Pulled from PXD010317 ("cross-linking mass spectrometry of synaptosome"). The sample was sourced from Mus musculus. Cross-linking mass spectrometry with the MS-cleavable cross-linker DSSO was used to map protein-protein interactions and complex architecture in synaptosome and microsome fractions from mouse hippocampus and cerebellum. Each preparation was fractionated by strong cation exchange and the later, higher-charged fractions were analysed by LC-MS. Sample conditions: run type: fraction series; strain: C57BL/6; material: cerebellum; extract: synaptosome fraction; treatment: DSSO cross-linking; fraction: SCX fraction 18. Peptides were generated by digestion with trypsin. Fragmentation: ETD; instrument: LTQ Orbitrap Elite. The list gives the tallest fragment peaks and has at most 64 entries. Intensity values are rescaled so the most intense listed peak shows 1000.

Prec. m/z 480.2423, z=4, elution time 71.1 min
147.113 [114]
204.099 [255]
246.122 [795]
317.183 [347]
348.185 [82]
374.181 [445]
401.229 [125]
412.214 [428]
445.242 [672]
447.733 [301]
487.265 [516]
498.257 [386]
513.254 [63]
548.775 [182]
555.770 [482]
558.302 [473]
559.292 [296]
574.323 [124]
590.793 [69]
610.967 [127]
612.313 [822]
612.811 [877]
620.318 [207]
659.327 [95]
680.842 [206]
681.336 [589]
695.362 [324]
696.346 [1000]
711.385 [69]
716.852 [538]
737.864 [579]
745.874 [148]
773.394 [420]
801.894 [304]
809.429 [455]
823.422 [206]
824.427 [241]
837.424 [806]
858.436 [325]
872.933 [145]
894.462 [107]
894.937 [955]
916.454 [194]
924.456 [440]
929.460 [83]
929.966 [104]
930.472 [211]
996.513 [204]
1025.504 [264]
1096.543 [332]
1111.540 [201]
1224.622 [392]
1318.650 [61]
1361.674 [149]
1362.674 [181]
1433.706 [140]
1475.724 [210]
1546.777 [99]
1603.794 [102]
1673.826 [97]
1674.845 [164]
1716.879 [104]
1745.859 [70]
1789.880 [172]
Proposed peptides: {"ADLQNHLDTAQHALQDK": "almost certain"}
PTMs: none
Calculated mass: 1916.9341 Da
From protein: Early endosome antigen 1 (Eea1, Q8BL66)
Taxon: Mus musculus
Precursor neutral mass: 1916.940 Da
Residues whose order the peaks leave open: none
Interpreted peaks:
147.113 → y(1)
574.323 → y(5)
711.385 → y(6)
246.122 → z(2)
374.181 → z(3)
487.265 → z(4)
558.302 → z(5)
695.362 → z(6)
348.185 → z(6) 2+
823.422 → z(7)
412.214 → z(7) 2+
894.462 → z(8)
447.733 → z(8) 2+
498.257 → z(9) 2+
555.770 → z(10) 2+
612.313 → z(11) 2+
680.842 → z(12) 2+
737.864 → z(13) 2+
801.894 → z(14) 2+
858.436 → z(15) 2+
610.967 → z(16) 3+
204.099 → c(2)
317.183 → c(3)
445.242 → c(4)
696.346 → c(6)
809.429 → c(7)
924.456 → c(8)
1025.504 → c(9)
513.254 → c(9) 2+
1096.543 → c(10)
548.775 → c(10) 2+
681.336 → c(12) 2+
716.852 → c(13) 2+
773.394 → c(14) 2+
1673.826 → c(15)
837.424 → c(15) 2+
894.937 → c(16) 2+
824.427 → z(7)+H
996.513 → z(9)+H
1111.540 → z(10)+H
1224.622 → z(11)+H
1475.724 → z(13)+H
1603.794 → z(14)+H
1716.879 → z(15)+H
612.811 → z(11) 2+ isotope